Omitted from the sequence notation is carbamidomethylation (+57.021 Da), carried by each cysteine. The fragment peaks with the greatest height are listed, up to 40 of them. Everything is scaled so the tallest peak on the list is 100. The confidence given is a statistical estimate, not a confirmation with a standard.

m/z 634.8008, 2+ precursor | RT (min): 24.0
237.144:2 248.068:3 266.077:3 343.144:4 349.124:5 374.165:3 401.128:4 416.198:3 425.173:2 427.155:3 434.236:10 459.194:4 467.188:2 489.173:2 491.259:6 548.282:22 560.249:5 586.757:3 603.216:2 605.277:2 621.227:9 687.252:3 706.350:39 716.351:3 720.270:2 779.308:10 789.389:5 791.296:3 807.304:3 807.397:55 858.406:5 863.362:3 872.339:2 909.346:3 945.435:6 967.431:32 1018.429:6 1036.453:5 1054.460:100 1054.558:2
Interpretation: TISCTASGGWTK
Match confidence: near certain
Molecular formula: C53H85N15O19S | Calculated monoisotopic mass: 1267.5867 Da | Error: +0.3 ppm | Intensity explained: 71%
Fragment matches: {"434.236": "y3+", "491.259": "y4+", "548.282": "y5+", "706.350": "y7+", "807.397": "y8+", "967.431": "y9+", "1054.460": "y10+", "789.389": "y8-H2O+", "1036.453": "y10-H2O+", "248.068": "int. SC"}

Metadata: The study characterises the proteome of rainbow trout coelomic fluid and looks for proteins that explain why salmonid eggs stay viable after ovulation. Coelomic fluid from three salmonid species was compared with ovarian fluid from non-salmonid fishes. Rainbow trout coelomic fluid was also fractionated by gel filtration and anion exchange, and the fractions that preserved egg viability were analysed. The enzyme used for digestion was trypsin. The data come from timsTOF Pro.